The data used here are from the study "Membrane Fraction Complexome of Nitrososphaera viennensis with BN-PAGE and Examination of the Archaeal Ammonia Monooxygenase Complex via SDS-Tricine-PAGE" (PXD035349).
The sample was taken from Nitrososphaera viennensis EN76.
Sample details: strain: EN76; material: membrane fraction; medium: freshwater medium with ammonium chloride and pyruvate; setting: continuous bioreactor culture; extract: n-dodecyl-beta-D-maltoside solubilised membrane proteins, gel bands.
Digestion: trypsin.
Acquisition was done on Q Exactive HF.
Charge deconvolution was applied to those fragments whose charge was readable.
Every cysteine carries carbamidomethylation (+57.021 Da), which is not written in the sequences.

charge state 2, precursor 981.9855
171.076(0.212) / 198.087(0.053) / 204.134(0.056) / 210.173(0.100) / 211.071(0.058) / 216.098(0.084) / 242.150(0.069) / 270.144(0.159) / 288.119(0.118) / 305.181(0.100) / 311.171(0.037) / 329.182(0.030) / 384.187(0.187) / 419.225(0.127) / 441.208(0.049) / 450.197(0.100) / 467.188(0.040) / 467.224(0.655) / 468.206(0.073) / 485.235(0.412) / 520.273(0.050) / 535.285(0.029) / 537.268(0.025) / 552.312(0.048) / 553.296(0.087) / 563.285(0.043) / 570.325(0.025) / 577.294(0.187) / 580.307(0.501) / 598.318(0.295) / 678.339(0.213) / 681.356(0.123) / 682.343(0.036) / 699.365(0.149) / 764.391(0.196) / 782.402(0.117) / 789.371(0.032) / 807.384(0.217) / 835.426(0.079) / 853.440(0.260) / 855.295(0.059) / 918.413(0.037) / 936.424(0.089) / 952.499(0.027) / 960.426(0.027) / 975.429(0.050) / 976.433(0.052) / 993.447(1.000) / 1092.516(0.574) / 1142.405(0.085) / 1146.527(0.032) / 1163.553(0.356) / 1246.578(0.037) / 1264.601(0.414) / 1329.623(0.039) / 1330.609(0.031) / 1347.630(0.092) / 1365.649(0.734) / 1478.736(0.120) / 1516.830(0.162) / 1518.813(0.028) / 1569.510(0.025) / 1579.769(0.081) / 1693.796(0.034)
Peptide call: (+26.02)-SGVNTLTTAVGEETGTNTGK
Confidence: 85%
Modifications: an acetaldehyde adduct on the N-terminus; Monoisotopic mass: 1961.9542 Da; Precursor error: +1.2 ppm; Bond coverage: 17 of 19; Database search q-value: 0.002; Source protein: Uncharacterized protein (NVIE_016740, A0A060HS03); Residues: 882-901; Residues the ladder does not order: S1-G2, G19-K20
Fragment assignments:
993.45  y10
1365.65  y14
467.22  b5-H2O
1092.52  y11
580.31  b6-H2O
1264.60  y13
485.24  b5
1163.55  y12
598.32  b6
853.44  b9-H2O
807.38  y8
678.34  y7
171.08  b2
384.19  b4
577.29  y6
270.14  b3
699.37  b7
419.23  y4
681.36  b7-H2O
1478.74  y15
288.12  int ETG
782.40  b8-H2O
305.18  y3
1347.63  y14-H2O
936.42  y9
216.10  int NT
1579.77  y16
468.21  b5-NH3
242.15  a3
204.13  y2
198.09  int NT-H2O
976.43  y10-H2O isotope
520.27  y5
975.43  y10-H2O
311.17  int NTL-H2O
1246.58  y13-H2O
918.41  y9-H2O
682.34  b7-NH3
1146.53  y12-NH3
789.37  y8-H2O
329.18  int NTL
570.33  a6